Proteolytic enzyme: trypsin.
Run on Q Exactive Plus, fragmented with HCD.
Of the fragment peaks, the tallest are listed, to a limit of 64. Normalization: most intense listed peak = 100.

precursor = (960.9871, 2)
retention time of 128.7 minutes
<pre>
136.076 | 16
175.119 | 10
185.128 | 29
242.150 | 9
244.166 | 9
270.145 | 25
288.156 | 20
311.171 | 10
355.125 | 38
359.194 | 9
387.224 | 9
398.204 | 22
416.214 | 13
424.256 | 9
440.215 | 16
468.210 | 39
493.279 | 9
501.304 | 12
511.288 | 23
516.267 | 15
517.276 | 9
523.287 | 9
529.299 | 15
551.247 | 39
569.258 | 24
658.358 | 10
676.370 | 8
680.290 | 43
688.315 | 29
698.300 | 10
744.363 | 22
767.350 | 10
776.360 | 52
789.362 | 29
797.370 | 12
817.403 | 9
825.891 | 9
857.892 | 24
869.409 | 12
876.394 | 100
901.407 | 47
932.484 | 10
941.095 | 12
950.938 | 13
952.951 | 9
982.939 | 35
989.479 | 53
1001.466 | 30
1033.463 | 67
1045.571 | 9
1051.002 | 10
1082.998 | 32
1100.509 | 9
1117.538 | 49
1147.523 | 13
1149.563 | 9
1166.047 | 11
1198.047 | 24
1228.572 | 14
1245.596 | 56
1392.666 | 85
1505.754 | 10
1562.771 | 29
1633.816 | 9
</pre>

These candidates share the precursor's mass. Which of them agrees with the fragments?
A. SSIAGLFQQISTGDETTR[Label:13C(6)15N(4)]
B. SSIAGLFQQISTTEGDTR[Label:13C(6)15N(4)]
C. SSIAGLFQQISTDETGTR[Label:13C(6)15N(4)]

Candidate A: SSIAGLFQQISTGDETTR[Label:13C(6)15N(4)].

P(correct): 99%
Identified fragments:
| m/z | ion |
|---|---|
| 185.128 | y1 |
| 242.150 | int. QI |
| 270.145 | b3-H2O |
| 288.156 | b3 |
| 359.194 | b4 |
| 387.224 | y3 |
| 398.204 | b5-H2O |
| 416.214 | b5 |
| 501.304 | a6 |
| 511.288 | b6-H2O |
| 516.267 | y4 |
| 517.276 | int. LFQQ |
| 529.299 | b6 |
| 658.358 | b7-H2O |
| 676.370 | b7 |
| 688.315 | y6 |
| 789.362 | y7 |
| 817.403 | y15^2 |
| 876.394 | y8 |
| 932.484 | b9 |
| 989.479 | y9 |
| 1045.571 | b10 |
| 1100.509 | y10-NH3 |
| 1117.538 | y10 |
| 1228.572 | y11-NH3 |
| 1245.596 | y11 |
| 1392.666 | y12 |
| 1505.754 | y13 |
| 1562.771 | y14 |
| 1633.816 | y15 |